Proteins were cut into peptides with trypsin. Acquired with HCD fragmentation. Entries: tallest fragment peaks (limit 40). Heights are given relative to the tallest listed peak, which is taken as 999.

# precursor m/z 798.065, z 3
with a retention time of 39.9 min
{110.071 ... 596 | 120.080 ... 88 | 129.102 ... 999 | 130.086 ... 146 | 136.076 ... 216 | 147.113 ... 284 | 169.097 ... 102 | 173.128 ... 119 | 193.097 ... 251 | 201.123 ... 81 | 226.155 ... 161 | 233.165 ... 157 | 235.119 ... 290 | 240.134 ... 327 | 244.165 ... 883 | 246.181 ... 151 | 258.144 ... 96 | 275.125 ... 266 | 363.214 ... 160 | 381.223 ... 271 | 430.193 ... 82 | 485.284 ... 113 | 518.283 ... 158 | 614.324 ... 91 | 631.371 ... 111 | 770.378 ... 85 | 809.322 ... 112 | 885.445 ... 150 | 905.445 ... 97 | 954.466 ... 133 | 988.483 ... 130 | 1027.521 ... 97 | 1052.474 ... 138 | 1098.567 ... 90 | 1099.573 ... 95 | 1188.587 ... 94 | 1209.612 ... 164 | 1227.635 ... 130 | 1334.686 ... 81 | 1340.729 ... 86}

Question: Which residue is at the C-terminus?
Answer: Lysine [K].

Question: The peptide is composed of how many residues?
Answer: 19 amino acid residues.

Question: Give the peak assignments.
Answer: 147.113 y1+; 244.165 y2+; 381.223 y3+; 518.283 y4+; 631.371 y5+; 905.445 y7+; 1052.474 y8+; 258.144 b2+; 614.324 b5+; 1027.521 b8+; 1227.635 b10+; 1340.729 b11+; 129.102 y1-H2O+; 130.086 y1-NH3+; 226.155 y2-H2O+; 363.214 y3-H2O+; 988.483 y8-CH4SO+; 240.134 b2-H2O+; 1209.612 b10-H2O+; 173.128 int IS-CO; 201.123 int IS; 235.119 int HP; 275.125 int HH; 110.071 immonium H

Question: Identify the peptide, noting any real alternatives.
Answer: EKENIRQEISIM[Oxidation]NC[Carbamidomethyl]LHHPK
Confidence: 99%

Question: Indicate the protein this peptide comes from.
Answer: Myosin light chain kinase, smooth muscle (MYLK, Q15746), residues 1502 to 1520.